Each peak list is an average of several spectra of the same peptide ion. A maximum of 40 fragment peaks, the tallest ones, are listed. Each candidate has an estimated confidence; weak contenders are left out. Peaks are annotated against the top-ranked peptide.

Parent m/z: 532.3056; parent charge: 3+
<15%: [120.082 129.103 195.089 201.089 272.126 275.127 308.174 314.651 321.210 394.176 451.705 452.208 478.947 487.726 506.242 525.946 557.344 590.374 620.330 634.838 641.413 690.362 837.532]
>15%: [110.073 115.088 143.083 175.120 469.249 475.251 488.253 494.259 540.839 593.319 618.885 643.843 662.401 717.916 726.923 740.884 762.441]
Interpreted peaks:
* 175.120 = y1+ +R
* 641.413 = y5+
* 321.210 = y5++
* 837.532 = y7+ +PV
* 540.839 = y9++ +SR
* 590.374 = y10++ +V
* 618.885 = y11++ +G
* 662.401 = y12++ +S
* 726.923 = y13++ +E
* 762.441 = y14++ +A
* 143.083 = b2+ +AA
* 272.126 = b3+ +E
* 717.916 = y13-H2O++
* 469.249 = b10-NH3++
* 115.088 = a2+
* 201.089 = AE internal
Best match: AAESGVSRPVPQLKR
Match probability: 0.99
Mods: none
Elemental formula: C68H119N23O21
Bonds covered: 9 of 14
From protein: DNA primase (dnaG, P0ABS5)
Protein positions: 434-448
Residues whose order the peaks leave open: S7-R8, P9-V10, P11-K14

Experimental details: Biological source: Escherichia coli. The technique used to fragment the peptides was HCD.